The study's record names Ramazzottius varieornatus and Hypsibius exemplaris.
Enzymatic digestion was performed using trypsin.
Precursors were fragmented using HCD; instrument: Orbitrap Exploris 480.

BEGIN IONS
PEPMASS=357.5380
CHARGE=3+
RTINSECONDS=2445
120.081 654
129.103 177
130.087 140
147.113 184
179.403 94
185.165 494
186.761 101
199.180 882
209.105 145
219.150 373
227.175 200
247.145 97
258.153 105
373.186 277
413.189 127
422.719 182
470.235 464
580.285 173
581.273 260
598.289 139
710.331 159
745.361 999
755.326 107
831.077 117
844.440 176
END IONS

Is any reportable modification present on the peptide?
Negative.

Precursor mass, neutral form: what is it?
It is 1069.592 Da, since (m/z − 1.00728) × 3 gives that value.

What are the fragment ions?
147.113: y1 +K, 470.235: y4 +HAD, 598.289: y5 +Q, 745.361: y6 +F, 373.186: y6++, 844.440: y7 +V, 422.719: y7++, 227.175: b2 +II, 129.103: y1-H2O, 130.087: y1-NH3, 580.285: y5-H2O, 581.273: y5-NH3, 199.180: a2, 209.105: internal HA, 219.150: internal VF-CO, 247.145: internal VF, 120.081: F immonium

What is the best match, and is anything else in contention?
IIVFQHADK
Posterior probability: 99%